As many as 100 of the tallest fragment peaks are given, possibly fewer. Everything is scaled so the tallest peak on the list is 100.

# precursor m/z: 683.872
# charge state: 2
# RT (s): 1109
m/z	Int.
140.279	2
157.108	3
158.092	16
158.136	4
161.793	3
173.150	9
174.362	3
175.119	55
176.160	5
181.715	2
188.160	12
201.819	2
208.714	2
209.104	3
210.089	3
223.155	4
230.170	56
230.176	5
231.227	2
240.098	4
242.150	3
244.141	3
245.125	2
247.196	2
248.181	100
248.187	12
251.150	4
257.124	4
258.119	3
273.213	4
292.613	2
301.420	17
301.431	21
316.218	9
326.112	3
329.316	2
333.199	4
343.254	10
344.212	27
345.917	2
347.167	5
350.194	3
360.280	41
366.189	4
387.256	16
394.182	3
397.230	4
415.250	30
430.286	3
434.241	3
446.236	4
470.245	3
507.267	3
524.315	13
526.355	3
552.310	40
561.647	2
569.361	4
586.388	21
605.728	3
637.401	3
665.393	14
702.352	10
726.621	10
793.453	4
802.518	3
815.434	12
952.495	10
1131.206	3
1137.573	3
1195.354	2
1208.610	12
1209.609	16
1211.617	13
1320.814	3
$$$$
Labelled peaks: 175.12 [y1]; 347.17 [y3]; 446.24 [y4]; 702.35 [y6]; 815.43 [y7]; 952.50 [y8]; 344.21 [b1]; 415.25 [b2]; 552.31 [b3]; 665.39 [b4]; 793.45 [b5]; 397.23 [b5^2]; 157.11 [y1-H2O]; 158.09 [y1-NH3]; 316.22 [a1]; 387.26 [a2]; 524.32 [a3]; 637.40 [a4]; 507.27 [internal HIQQ]; 230.17 [intact tag]
Putative peptide: (+229.16)-NAHIQQVGDR
Probability: 99%
Other candidates: none in contention
Elemental formula: C54[13C]4H96N19[15N]O18 | Cleavages seen: 8 of 9 | Precursor neutral mass: 1365.729 Da | Termini: one end was not made by the enzyme | Order taken from the database: G8-D9

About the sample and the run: The sample was sourced from Mus musculus. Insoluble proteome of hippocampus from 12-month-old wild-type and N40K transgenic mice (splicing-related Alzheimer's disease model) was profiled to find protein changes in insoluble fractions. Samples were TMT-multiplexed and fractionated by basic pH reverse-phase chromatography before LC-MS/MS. Sample details: run type: fraction series; material: hippocampus; time: 12 months of age; extract: RIPA-insoluble fraction (8 M urea, 2% SDS); tmt mix: wild type and N40K transgenic; fraction: 29. Protease used: trypsin. Instrument and fragmentation method: Q Exactive HF, HCD.